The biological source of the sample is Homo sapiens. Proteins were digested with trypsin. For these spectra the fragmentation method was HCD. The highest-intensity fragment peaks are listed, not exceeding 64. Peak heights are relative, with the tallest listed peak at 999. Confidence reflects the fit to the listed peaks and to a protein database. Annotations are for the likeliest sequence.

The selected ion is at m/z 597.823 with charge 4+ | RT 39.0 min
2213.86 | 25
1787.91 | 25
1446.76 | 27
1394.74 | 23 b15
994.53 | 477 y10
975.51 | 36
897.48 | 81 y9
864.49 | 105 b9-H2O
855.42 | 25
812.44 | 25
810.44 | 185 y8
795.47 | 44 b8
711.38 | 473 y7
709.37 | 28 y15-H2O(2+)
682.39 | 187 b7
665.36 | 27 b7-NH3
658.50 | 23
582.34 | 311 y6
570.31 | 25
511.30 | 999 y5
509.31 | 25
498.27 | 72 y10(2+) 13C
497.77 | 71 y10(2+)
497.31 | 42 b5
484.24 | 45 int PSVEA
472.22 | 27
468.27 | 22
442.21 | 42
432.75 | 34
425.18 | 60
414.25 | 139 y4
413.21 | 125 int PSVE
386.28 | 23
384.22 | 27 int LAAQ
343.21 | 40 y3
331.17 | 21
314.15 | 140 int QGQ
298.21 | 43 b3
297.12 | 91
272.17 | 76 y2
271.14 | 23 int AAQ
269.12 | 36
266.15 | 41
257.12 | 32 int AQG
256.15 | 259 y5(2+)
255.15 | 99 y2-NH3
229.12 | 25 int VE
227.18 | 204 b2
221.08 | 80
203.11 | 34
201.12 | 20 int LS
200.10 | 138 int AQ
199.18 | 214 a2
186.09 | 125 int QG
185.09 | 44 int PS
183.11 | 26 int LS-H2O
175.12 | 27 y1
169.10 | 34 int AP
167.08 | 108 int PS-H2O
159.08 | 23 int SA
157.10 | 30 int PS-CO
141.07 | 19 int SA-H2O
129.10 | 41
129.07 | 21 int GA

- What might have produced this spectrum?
  1. ILAAQGQLSAQGGAQPSVEAPAAPR: 99%

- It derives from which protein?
  Mitochondrial glutamate carrier 1 (SLC25A22, Q9H936), residues 143 to 167.